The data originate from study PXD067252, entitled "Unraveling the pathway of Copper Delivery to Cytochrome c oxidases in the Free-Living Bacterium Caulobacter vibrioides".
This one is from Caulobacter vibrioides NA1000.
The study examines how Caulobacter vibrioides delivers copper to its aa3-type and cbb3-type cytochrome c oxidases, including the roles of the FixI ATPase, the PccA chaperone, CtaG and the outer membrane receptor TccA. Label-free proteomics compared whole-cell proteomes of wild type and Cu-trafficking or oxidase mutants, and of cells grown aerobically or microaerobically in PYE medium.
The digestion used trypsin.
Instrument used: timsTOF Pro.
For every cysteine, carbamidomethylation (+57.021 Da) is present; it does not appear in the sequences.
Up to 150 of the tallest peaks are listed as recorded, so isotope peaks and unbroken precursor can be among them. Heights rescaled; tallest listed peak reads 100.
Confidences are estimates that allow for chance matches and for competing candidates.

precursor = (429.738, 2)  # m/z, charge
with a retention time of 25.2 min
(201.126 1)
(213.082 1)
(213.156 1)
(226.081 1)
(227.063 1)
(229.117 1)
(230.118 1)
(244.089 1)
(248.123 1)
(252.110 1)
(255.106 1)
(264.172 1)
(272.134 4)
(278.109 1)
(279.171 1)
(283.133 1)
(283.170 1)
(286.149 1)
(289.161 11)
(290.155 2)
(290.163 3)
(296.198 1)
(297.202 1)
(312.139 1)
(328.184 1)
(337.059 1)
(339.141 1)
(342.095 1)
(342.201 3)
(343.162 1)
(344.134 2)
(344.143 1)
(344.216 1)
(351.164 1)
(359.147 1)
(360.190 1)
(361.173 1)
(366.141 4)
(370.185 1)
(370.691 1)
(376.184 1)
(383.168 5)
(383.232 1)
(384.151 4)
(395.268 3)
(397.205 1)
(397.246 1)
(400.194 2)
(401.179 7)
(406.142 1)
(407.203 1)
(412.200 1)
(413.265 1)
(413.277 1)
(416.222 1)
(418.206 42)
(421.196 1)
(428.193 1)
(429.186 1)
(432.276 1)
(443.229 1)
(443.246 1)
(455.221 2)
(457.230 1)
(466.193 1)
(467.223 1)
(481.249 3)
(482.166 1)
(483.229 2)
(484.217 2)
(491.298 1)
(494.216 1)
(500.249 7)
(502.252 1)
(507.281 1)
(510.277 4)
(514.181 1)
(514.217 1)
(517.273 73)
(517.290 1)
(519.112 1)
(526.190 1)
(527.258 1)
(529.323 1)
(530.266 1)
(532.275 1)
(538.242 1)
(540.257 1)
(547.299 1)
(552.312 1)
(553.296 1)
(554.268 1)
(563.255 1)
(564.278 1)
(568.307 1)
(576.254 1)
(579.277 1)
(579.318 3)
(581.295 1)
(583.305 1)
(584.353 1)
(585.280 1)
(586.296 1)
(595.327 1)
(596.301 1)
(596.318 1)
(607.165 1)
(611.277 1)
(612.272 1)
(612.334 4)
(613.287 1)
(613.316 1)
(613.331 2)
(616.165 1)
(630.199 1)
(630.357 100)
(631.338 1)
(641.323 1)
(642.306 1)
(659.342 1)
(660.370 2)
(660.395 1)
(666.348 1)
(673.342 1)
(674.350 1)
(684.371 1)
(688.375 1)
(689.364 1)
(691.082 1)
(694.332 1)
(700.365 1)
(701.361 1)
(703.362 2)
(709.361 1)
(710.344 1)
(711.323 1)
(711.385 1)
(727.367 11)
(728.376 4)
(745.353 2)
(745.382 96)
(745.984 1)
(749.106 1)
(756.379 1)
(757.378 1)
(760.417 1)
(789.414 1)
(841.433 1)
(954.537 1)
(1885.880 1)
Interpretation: LDLVENR, 99%
Modified residues: none
Chemical formula: C36H63N11O13
Theoretical neutral mass: 857.4607 Da
Cleavages seen: 5 of 6
Species: Caulobacter vibrioides
Measured neutral mass: 857.461 Da
Order not fixed by the main ion series: N6-R7
Explained peaks:
ion	m/z
y5	630.357
y6	745.382
y4	517.273
y3	418.206
y2	289.161
y6-H2O	727.367
y3-NH3	401.179
y4-NH3	500.249
y2-NH3	272.134
y6-H2O isotope	728.376
y2 isotope	290.163
b3	342.201
y3-H2O	400.194
internal DLVE	457.230
internal DLV	328.184
b6-H2O	666.348
b2	229.117
a2	201.126
internal VEN	343.162